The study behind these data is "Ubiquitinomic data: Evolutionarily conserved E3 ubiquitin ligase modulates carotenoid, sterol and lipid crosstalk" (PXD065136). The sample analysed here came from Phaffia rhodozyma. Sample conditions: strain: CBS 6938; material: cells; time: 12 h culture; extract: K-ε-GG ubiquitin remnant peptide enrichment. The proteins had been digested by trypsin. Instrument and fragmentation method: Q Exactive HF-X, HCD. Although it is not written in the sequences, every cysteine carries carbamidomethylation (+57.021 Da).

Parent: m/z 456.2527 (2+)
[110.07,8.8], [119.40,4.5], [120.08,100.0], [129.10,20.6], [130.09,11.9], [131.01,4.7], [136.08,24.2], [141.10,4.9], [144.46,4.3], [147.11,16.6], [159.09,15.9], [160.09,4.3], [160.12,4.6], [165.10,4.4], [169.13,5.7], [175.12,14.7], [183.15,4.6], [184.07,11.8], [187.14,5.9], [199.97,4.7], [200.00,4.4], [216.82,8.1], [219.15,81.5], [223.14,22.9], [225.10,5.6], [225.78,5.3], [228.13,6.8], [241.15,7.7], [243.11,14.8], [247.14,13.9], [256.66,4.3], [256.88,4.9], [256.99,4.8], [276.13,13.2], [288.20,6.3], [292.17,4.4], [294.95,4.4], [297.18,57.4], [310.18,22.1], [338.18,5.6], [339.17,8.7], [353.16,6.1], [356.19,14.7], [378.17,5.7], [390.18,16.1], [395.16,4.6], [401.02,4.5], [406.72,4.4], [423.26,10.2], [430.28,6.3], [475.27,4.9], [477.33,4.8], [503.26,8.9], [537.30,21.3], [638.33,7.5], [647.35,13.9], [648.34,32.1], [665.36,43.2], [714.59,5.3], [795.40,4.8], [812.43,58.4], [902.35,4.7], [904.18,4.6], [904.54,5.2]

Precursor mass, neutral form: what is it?
Evaluating 2 × (m/z − 1.00728) gives 910.491 Da.

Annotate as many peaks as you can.
147.11  y1 +K
310.18  y2 +Y
423.26  y3 +L
537.30  y4 +N
665.36  y5 +Q
812.43  y6 +F
406.72  y6(2+)
247.14  b2 +VF
129.10  y1-18
130.09  y1-17
292.17  y2-18
648.34  y5-17
795.40  y6-17
219.15  a2
228.13  internal NL
243.11  internal QN
276.13  internal FQ
356.19  internal QNL
390.18  internal FQN
503.26  internal FQNL
120.08  Imm-F
136.08  Imm-Y

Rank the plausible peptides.
VFQNLYK
Match confidence: 99%

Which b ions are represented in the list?
b2.

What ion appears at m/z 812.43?
m/z 812.43 corresponds to y6, i.e. the last 6 residues (FQNLYK), charge 1+.

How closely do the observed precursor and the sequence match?
The theoretical m/z is 456.2529, which gives an error of -0.4 ppm.